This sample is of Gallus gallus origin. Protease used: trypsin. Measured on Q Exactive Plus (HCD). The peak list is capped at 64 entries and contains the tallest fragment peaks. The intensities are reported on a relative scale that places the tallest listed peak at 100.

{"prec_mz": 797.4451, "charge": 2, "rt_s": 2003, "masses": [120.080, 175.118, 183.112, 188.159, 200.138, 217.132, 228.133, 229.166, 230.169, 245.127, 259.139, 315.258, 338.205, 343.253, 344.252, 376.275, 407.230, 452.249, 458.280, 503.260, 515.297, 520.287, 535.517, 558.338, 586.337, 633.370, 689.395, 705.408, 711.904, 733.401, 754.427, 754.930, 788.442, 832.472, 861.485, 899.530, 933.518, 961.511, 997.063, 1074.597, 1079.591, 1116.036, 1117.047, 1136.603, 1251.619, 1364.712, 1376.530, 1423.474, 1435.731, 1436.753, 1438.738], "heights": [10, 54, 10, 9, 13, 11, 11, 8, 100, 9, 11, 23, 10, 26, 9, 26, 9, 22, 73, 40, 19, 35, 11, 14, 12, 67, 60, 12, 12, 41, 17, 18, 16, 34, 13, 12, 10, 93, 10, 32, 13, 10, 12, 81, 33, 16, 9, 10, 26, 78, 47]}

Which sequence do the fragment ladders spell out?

The neutral mass of the precursor (m/z 797.4451, 2+) is 1592.876 Da.

From the C-terminus, the y series, with water plus one proton (19.018) as its origin:
y1 175.118: +156.100 = R
y 520.287: +345.169 = residues not identified by this step
y 633.370: +113.083 = L/I
y 861.485: +228.115 = a gap that could be D + L/I, or E + V
y 1079.591: +218.106 = a gap that could be A + F
y 1136.603: +57.012 = G
y 1251.619: +115.016 = a gap consistent with D
From the final y ion to the whole peptide (MH+): 342.26 = L/I with the terminal +229.16

b ions in order from the N-terminus, measured from a proton (1.007):
b1 343.253: +342.246 = L/I with the terminal +229.16
b2 458.280: +115.027 = a gap consistent with D
b3 515.297: +57.017 = G
b4 586.337: +71.040 = A
b5 733.401: +147.064 = F
b6 832.472: +99.071 = V
b7 961.511: +129.039 = E
b8 1074.597: +113.086 = L/I

From these steps alone: [+229.1629]-L{115.027}GAFVEL{345.169}R. Read L as L or I.

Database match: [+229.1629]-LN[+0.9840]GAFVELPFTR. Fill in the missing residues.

N[+0.9840] accounts for the 115.027 gap (calc. 115.027).
PFT accounts for the 345.169 gap (calc. 345.169).
Its calculated mass is 1592.877 Da, and the precursor gives 1592.876.

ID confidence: 99%
Peak assignments:
  175.118 y1
  520.287 y4
  633.370 y5
  861.485 y7
  1079.591 y9
  1136.603 y10
  1251.619 y11
  343.253 b1
  458.280 b2
  515.297 b3
  586.337 b4
  733.401 b5
  832.472 b6
  961.511 b7
  1074.597 b8
  259.139 y2-NH3
  503.260 y4-NH3
  315.258 a1
  558.338 a4
  705.408 a5
  933.518 a7
  788.442 precursor-H2O++
  217.132 int PF-CO
  245.127 int PF
  120.080 imm(F)
  230.169 tag ion